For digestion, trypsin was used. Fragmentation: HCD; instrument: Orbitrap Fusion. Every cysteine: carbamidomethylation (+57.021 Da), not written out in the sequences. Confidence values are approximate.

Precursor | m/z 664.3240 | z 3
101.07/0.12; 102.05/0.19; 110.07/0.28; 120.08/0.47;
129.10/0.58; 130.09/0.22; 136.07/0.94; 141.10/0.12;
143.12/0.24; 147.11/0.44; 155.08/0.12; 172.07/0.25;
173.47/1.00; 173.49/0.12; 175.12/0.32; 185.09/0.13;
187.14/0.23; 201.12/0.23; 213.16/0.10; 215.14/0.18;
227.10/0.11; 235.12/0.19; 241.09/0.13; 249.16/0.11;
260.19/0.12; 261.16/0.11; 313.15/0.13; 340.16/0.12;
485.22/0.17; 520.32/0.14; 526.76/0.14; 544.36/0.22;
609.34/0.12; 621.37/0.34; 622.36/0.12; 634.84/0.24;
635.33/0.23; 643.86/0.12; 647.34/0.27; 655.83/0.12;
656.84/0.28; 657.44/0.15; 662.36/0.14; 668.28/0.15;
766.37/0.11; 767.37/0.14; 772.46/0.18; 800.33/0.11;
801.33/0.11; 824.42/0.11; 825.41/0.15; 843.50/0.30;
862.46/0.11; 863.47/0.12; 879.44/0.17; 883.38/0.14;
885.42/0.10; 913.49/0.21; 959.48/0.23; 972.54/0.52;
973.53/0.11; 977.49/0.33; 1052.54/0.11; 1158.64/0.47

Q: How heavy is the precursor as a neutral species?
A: 1989.950 Da, which is the difference m/z − 1.00728 multiplied by 3.

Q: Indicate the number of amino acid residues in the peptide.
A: It has 17 residues.

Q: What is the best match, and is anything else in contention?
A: HPSYNSNTLDNDIM[+15.9949]LIK, 99%

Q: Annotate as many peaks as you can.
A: 147.11 y(1), 260.19 y(2), 187.14 y(3)++, 520.32 y(4), 862.46 y(7), 977.49 y(8), 235.12 b(2), 800.33 b(7), 129.10 y(1)-H2O, 130.09 y(1)-NH3, 913.49 y(8)-CH4SO, 959.48 y(8)-H2O, 668.28 b(6)-H2O, 110.07 imm H, 136.07 imm Y, 801.33 b(7) iso1, 863.47 y(7) iso1

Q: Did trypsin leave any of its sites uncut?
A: Count: 0.